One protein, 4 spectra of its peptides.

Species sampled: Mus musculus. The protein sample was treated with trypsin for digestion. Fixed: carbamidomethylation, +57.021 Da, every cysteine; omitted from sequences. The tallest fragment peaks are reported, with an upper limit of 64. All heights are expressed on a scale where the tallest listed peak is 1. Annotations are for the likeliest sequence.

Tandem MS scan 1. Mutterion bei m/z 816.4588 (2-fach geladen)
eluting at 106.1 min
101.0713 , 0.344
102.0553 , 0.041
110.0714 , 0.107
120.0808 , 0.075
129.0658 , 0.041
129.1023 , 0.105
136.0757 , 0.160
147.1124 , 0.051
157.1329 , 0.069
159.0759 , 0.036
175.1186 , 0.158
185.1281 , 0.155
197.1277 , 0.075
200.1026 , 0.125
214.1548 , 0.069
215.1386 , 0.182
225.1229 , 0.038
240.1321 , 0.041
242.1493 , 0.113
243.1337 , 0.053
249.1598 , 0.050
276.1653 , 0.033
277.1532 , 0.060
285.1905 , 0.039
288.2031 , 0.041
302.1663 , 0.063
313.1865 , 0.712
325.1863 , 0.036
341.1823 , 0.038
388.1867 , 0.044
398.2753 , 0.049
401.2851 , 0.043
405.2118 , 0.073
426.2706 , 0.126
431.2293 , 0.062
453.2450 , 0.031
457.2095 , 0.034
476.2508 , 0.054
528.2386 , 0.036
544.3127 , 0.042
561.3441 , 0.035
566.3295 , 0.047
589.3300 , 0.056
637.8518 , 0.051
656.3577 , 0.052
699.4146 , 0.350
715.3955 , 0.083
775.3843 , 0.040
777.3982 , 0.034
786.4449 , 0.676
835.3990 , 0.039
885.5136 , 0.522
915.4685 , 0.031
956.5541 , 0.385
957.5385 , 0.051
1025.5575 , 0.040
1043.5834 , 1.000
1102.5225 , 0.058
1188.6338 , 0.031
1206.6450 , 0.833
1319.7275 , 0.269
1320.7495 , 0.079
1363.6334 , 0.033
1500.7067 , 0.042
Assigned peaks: 175.1186 [y1 +R] | 288.2031 [y2 +I] | 401.2851 [y3 +L] | 699.4146 [y6 +PNS] | 786.4449 [y7 +S] | 885.5136 [y8 +V] | 956.5541 [y9 +A] | 1043.5834 [y10 +S] | 1206.6450 [y11 +Y] | 1319.7275 [y12 +L] | 185.1281 [b2 +LA] | 313.1865 [b3 +Q] | 426.2706 [b4 +L] | 589.3300 [b5 +Y] | 1188.6338 [y11-H2O] | 715.3955 [y13-H2O^2] | 157.1329 [a2] | 285.1905 [a3] | 398.2753 [a4] | 159.0759 [internal SA] | 200.1026 [internal AQ] | 214.1548 [internal QL-CO] | 242.1493 [internal QL] | 249.1598 [internal LY-CO] | 277.1532 [internal LY] | 405.2118 [internal QLY] | 476.2508 [internal AQLY] | 101.0713 [immonium Q] | 136.0757 [immonium Y]
Proposed peptide: LAQLYSAVSPNSLIR (confidence 0.99)

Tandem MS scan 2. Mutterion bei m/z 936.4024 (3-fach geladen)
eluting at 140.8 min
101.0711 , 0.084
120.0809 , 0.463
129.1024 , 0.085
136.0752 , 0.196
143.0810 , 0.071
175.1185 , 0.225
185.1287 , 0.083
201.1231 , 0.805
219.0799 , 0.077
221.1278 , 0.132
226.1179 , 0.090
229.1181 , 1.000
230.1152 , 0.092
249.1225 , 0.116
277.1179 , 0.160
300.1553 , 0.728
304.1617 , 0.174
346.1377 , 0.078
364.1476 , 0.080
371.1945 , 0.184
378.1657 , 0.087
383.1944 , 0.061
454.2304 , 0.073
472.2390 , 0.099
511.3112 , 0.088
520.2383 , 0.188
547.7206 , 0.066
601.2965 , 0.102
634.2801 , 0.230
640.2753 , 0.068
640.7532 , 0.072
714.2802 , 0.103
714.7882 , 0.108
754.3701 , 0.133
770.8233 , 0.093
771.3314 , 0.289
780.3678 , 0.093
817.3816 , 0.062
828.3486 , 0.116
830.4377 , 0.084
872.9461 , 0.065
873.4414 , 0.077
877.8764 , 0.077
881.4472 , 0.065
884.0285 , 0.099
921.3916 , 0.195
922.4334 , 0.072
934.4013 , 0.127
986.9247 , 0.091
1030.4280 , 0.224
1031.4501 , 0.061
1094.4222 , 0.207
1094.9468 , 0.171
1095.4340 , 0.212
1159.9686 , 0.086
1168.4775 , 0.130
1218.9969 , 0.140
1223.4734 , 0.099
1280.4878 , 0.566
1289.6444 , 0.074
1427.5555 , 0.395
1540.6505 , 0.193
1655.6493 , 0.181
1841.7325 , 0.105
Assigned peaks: 175.1185 [y1 +R] | 304.1617 [y2 +E] | 520.2383 [y4 +SE] | 634.2801 [y5 +N] | 771.3314 [y6 +H] | 934.4013 [y7 +Y] | 1094.4222 [y8 +C] | 547.7206 [y8^2] | 1223.4734 [y9 +E] | 1280.4878 [y10 +G] | 640.7532 [y10^2] | 1427.5555 [y11 +F] | 714.2802 [y11^2] | 1540.6505 [y12 +L] | 770.8233 [y12^2] | 1655.6493 [y13 +D] | 828.3486 [y13^2] | 877.8764 [y14^2 +V] | 921.3916 [y15^2 +S] | 986.9247 [y16^2 +M] | 1030.4280 [y17^2 +S] | 1094.9468 [y18^2 +E] | 1168.4775 [y19^2 +F] | 1218.9969 [y20^2 +T] | 229.1181 [b2 +DL] | 300.1553 [b3 +A] | 371.1945 [b4 +A] | 472.2390 [b5 +T] | 1159.9686 [y19-NH3^2] | 454.2304 [b5-H2O] | 601.2965 [b6-H2O] | 817.3816 [b8-H2O] | 201.1231 [a2] | 143.0810 [internal AA] | 185.1287 [internal LA] | 219.0799 [internal SM] | 221.1278 [internal TF-CO] | 249.1225 [internal TF] | 277.1179 [internal FE] | 346.1377 [internal FES-H2O] | 364.1476 [internal FES] | 378.1657 [internal TFE] | 120.0809 [immonium F] | 136.0752 [immonium Y] | 714.7882 [y11^2+i] | 1095.4340 [y8+i]
Proposed peptide: DLAATFESMSVDLFGECYHNSEER (confidence 0.99)

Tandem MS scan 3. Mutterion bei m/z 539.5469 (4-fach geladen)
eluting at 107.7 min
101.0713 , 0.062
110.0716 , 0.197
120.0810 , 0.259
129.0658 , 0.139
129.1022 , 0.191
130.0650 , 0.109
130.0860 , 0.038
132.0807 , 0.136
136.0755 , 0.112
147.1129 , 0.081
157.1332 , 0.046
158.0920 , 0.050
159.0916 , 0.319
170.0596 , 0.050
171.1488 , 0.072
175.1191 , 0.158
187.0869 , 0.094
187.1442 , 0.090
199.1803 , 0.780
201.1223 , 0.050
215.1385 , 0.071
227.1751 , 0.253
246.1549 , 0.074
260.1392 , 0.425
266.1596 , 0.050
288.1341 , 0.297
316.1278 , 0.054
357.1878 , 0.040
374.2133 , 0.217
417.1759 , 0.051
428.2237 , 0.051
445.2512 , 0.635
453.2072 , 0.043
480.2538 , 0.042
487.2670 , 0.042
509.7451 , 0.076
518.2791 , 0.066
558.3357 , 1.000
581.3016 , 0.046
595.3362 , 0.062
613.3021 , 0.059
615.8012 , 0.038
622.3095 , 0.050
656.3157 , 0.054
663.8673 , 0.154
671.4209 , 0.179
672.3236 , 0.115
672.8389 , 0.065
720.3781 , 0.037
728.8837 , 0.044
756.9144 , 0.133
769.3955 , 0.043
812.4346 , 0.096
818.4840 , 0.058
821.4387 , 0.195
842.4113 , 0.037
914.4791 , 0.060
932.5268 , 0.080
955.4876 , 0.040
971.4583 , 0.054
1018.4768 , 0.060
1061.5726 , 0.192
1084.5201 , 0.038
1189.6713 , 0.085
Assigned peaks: 175.1191 [y1 +R] | 246.1549 [y2 +A] | 374.2133 [y3 +Q] | 445.2512 [y4 +A] | 558.3357 [y5 +L] | 671.4209 [y6 +L] | 818.4840 [y7 +F] | 932.5268 [y8 +N] | 1061.5726 [y9 +E] | 1189.6713 [y10 +K] | 595.3362 [y10^2] | 663.8673 [y11^2 +H] | 756.9144 [y13^2 +SV] | 821.4387 [y14^2 +E] | 914.4791 [y15^2 +W] | 227.1751 [b2 +LL] | 158.0920 [y1-NH3] | 357.1878 [y3-NH3] | 428.2237 [y4-NH3] | 812.4346 [y14-H2O^2] | 199.1803 [a2] | 187.1442 [internal LT-CO] | 215.1385 [internal LT] | 260.1392 [internal TW-CO] | 266.1596 [internal HK] | 288.1341 [internal TW] | 316.1278 [internal WE] | 417.1759 [internal TWE] | 453.2072 [internal ESVH] | 101.0713 [immonium Q] | 110.0716 [immonium H] | 120.0810 [immonium F] | 159.0916 [immonium W]
Proposed peptide: LLTWESVHKENFLLAQAR (confidence 0.99)

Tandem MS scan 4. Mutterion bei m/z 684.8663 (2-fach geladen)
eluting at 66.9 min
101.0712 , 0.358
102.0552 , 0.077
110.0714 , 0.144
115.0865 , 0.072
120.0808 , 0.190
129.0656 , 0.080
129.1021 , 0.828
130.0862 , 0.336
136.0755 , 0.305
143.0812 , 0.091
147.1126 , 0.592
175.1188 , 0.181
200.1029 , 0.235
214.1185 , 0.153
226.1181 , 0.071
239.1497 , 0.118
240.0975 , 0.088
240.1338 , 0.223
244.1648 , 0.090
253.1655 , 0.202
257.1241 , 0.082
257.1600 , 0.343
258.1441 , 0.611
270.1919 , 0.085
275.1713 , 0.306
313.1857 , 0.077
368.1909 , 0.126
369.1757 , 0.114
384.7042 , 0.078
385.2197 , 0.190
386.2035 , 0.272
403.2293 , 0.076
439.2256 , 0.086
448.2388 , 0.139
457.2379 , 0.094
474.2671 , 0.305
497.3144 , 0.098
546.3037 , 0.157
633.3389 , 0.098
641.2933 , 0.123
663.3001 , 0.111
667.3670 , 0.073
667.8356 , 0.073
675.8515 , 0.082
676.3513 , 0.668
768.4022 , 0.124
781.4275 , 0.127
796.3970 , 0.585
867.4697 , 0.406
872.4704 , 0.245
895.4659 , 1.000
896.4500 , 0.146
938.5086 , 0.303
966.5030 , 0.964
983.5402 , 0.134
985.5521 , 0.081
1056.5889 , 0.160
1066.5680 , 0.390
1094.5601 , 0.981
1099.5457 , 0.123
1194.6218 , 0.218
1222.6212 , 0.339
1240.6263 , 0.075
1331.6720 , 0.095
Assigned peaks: 147.1126 [y1 +K] | 275.1713 [y2 +Q] | 403.2293 [y3 +Q] | 474.2671 [y4 +A] | 1099.5457 [y9] | 270.1919 [b2 +LR] | 546.3037 [b4 +FE] | 633.3389 [b5 +S] | 796.3970 [b6 +Y] | 895.4659 [b7 +V] | 448.2388 [b7^2] | 966.5030 [b8 +A] | 1094.5601 [b9 +Q] | 1222.6212 [b10 +Q] | 129.1021 [y1-H2O] | 130.0862 [y1-NH3] | 257.1600 [y2-H2O] | 258.1441 [y2-NH3] | 385.2197 [y3-H2O] | 386.2035 [y3-NH3] | 457.2379 [y4-NH3] | 253.1655 [b2-NH3] | 768.4022 [a6] | 867.4697 [a7] | 938.5086 [a8] | 1066.5680 [a9] | 1194.6218 [a10] | 676.3513 [parent-NH3^2] | 200.1029 [internal AQ] | 257.1241 [internal QQ] | 101.0712 [immonium Q] | 102.0552 [immonium E] | 120.0808 [immonium F] | 136.0755 [immonium Y]
Proposed peptide: LRFESYVAQQK (confidence 0.99)

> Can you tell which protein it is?
Transient receptor potential cation channel subfamily M member 4 (Trpm4, Q7TN37).

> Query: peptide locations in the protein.
LRFESYVAQQK (252-262), LAQLYSAVSPNSLIR (461-475), DLAATFESMSVDLFGECYHNSEER (614-637), LLTWESVHKENFLLAQAR (1120-1137).

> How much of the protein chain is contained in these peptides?
The protein has 1213 residues and they cover 68 of them (6%).